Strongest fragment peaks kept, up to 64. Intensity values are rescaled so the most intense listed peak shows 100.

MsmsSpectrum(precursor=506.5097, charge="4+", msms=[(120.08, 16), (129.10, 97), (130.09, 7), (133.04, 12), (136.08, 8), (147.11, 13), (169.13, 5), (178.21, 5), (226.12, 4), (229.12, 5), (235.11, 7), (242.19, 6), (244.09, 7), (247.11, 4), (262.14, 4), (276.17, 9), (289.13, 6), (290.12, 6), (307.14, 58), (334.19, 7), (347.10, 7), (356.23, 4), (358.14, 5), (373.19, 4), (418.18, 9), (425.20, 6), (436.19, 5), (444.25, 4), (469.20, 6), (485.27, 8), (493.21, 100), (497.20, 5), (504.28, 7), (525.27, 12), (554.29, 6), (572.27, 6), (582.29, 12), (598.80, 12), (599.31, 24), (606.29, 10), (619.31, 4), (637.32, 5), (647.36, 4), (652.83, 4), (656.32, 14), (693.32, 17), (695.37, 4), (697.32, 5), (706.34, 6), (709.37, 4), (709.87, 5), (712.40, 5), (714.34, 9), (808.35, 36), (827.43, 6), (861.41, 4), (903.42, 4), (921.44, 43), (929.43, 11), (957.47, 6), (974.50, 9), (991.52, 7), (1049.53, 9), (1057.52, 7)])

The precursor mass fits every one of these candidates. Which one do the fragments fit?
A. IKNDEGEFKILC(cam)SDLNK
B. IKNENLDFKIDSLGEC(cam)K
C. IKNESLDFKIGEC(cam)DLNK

Option B.

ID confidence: secure
Assignments: 147.11: y1 | 307.14: y2 | 436.19: y3 | 493.21: y4 | 247.11: y4^2 | 606.29: y5 | 693.32: y6 | 808.35: y7 | 921.44: y8 | 1049.53: y9 | 525.27: y9^2 | 598.80: y10^2 | 656.32: y11^2 | 637.32: y16^3 | 242.19: b2 | 356.23: b3 | 485.27: b4 | 599.31: b5 | 712.40: b6 | 827.43: b7 | 974.50: b8 | 709.37: b12^2 | 129.10: y1-H2O | 130.09: y1-NH3 | 289.13: y2-H2O | 290.12: y2-NH3 | 418.18: y3-H2O | 903.42: y8-H2O | 582.29: b5-NH3 | 695.37: b6-NH3 | 957.47: b8-NH3 | 229.12: int LD | 244.09: int NE | 276.17: int FK | 347.10: int GEC(cam) | 358.14: int NEN | 444.25: int KIDS | 504.28: int LDFK | 120.08: Imm-F | 133.04: Imm-C(cam) | 709.87: b12^2 M+1